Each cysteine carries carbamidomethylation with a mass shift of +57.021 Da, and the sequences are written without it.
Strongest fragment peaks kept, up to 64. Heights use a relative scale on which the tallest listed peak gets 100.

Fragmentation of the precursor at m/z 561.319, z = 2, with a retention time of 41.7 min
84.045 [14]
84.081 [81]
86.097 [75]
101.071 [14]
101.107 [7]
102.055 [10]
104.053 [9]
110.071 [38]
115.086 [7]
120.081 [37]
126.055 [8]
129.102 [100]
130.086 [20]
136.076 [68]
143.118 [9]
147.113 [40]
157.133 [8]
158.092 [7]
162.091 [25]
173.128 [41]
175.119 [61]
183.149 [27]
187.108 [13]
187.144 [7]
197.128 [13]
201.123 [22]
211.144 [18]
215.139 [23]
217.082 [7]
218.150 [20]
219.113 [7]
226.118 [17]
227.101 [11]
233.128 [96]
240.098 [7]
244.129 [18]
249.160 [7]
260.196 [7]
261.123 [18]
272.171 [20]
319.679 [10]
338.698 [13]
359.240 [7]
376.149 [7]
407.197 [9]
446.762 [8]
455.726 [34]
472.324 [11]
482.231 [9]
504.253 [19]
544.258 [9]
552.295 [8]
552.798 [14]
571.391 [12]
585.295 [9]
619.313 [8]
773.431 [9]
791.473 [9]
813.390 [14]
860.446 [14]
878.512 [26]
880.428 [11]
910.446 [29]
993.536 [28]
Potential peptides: {"KDSGYVIALR": "99%"}
Molecular formula: C50H84N14O15
Intensity explained: 32%
Protein's organism: Mus musculus
Measured neutral mass: 1120.623 Da
Residues whose order the peaks leave open: G4-Y5, A8-L9
Fragment matches:
- y1, 175.119
- y3, 359.240
- y4, 472.324
- y5, 571.391
- y7, 791.473
- y8, 878.512
- y9, 993.536
- b2, 244.129
- y1-NH3, 158.092
- b2-H2O, 226.118
- b2-NH3, 227.101
- a1, 101.107
- imm K-NH3, 84.081
- imm L/I, 86.097
- imm Y, 136.076

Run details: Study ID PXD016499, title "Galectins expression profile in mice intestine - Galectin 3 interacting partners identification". Taxon: Mus musculus. Experimental condition: strain: C57BL/6; material: jejunum enterocytes. The protease here was trypsin. Acquired with HCD fragmentation.